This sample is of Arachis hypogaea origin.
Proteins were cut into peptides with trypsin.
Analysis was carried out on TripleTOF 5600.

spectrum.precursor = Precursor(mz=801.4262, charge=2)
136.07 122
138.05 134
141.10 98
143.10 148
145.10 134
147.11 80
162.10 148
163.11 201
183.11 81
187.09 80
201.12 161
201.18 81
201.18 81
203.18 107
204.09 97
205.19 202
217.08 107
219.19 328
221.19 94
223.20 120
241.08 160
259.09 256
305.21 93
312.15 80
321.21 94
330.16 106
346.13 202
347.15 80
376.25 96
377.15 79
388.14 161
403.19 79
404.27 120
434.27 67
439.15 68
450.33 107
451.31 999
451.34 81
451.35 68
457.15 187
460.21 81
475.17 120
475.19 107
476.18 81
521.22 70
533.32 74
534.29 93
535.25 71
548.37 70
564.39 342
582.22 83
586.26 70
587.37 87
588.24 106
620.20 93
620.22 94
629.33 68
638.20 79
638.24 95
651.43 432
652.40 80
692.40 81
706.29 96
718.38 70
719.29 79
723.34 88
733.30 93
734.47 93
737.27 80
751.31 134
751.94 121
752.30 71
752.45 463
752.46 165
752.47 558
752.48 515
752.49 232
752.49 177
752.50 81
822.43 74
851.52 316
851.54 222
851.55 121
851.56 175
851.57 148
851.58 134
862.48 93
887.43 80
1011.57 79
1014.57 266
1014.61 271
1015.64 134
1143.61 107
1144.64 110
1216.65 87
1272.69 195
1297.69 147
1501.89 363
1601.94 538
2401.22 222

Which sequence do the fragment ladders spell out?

Since the precursor at m/z 801.4262 has charge 2+, its neutral mass is 1600.838 Da.

y series | from C-terminus | start H2O + H+ (19.018):
y1 451.31: +432.29 = K(+304.21)
y3 651.43: +200.12 = a gap consistent with L/I + S, or T + V
y4 752.48: +101.05 = T
y5 851.55: +99.07 = V
y6 1014.61: +163.06 = Y
y8 1272.69: +258.08 = perhaps E + E
Last y ion to whole peptide (MH+): 329.16 = an unassigned stretch

b ladder, read from the N-terminal end, beginning with a proton (1.007):
b2 201.12: +200.11 = a gap consistent with L/I + S, or T + V
b3 330.16: +129.04 = E
b5 588.24: +258.08 = perhaps E + E
b6 751.31: +163.07 = Y

Partial sequence: [gap 200.11]E[gap 258.08]YVT[gap 200.12]K[iTRAQ8plex].

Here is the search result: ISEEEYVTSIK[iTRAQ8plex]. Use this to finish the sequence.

- IS: calculated 200.116, observed 200.11
- EE: calculated 258.085, observed 258.08
- SI: calculated 200.116, observed 200.12
The whole peptide comes to 1600.850 Da, against 1600.838 measured.

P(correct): 0.99
Fragment annotation:
mz,ion
451.31,y1
651.43,y3
752.48,y4
851.55,y5
1014.61,y6
1272.69,y8
201.12,b2
330.16,b3
588.24,b5
751.31,b6
734.47,y4-H2O
183.11,b2-H2O
312.15,b3-H2O
733.30,b6-H2O
346.13,internal SEE
388.14,internal EEE
475.17,internal SEEE
521.22,internal EEYV
136.07,immonium Y
305.21,intact tag